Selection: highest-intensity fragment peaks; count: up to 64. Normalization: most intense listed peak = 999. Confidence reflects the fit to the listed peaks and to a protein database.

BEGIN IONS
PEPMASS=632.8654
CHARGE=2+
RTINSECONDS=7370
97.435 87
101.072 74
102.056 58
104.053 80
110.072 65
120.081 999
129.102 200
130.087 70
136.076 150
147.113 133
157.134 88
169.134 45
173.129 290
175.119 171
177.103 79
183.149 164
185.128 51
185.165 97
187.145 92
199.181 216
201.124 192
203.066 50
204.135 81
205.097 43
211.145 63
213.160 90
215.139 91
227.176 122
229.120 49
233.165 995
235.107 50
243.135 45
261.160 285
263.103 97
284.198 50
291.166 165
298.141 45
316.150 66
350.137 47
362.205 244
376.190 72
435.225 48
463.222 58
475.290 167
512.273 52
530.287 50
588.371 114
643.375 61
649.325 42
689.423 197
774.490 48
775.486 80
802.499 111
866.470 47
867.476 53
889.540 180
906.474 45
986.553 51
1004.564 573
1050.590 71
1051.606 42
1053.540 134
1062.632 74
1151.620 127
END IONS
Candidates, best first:
* LFDSLTLLASGK	99%
Modified residues: none | Elemental formula: C58H97N13O18 | Error: +6.9 ppm | Explained intensity: 74% | Bond coverage: 11 of 11 | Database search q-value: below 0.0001 | Protein match: Broad substrate specificity ATP-binding cassette transporter ABCG2 (Abcg2, Q7TMS5) | Observed mass: 1263.716 Da
Fragment annotation: 120.08 -> Imm-F | 129.10 -> y1-18 | 130.09 -> y1-17 | 147.11 -> y1 | 157.13 -> int LA-28 | 173.13 -> int SL-28 | 185.13 -> int LA | 187.15 -> int LT-28 | 199.18 -> int LL-28 | 201.12 -> int SL | 203.07 -> int DS | 204.14 -> y2 | 215.14 -> int LT | 227.18 -> int LL | 233.17 -> a2 | 235.11 -> int FD-28 | 261.16 -> b2 | 263.10 -> int FD | 291.17 -> y3 | 298.14 -> int DSL-18 | 316.15 -> int DSL | 350.14 -> int FDS | 362.21 -> y4 | 376.19 -> b3 | 435.23 -> a4 | 463.22 -> b4 | 475.29 -> y5 | 588.37 -> y6 | 689.42 -> y7 | 802.50 -> y8 | 889.54 -> y9 | 986.55 -> y10-18 | 1004.56 -> y10 | 1151.62 -> y11

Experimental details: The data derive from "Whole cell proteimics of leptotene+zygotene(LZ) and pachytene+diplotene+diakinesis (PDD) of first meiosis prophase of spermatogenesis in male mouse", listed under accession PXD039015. Organism: Mus musculus. Protease: trypsin. Recorded with HCD fragmentation (instrument: Q Exactive Plus).